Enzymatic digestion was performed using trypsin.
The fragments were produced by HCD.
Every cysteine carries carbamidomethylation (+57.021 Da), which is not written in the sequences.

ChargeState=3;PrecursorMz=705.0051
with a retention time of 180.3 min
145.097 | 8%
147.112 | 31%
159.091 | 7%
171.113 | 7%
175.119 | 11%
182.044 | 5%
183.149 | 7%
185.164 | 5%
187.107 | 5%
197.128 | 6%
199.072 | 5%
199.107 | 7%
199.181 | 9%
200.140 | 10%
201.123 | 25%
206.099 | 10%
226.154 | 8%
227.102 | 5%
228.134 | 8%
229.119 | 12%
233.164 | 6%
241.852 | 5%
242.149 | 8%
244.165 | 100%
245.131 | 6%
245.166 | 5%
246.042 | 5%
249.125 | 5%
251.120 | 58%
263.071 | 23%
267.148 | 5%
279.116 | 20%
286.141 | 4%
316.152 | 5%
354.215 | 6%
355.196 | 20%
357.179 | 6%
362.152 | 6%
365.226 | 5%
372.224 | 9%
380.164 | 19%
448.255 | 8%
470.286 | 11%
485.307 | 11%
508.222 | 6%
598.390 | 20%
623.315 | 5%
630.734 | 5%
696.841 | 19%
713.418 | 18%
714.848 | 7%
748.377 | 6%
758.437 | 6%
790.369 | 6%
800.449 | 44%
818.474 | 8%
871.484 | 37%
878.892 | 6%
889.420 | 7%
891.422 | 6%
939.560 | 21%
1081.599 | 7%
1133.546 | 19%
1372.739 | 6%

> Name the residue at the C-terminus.
Lysine [K].

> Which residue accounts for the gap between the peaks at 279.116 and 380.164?
The difference is 101.048, which corresponds to threonine (T), residue mass 101.048.

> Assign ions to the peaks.
147.112: y1
171.113: internal GI
201.123: internal ID-CO
226.154: y2-H2O
229.119: internal ID
242.149: internal LQ
244.165: y2
245.131: internal LM
249.125: internal FT
251.120: a2
263.071: internal DM[+15.9949]
279.116: b2
286.141: internal GID
316.152: internal SDI
354.215: y3-H2O
355.196: y3-NH3
357.179: internal AGID
362.152: b3-H2O
372.224: y3
380.164: b3
485.307: y4
508.222: b5
598.390: y5
713.418: y6
800.449: y7
871.484: y8
1133.546: y10

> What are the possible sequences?
MFTAGIDLMDM[+15.9949]ASDILQPK [good]

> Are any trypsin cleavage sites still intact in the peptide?
None.

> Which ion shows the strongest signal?
The ion y2 accounts for m/z 244.165: the last 2 residues (PK), charge 1+.

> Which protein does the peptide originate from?
Delta(3,5)-Delta(2,4)-dienoyl-CoA isomerase, mitochondrial (ECH1, Q13011), residues 113 to 131.

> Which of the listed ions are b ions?
b2, b3 and b5.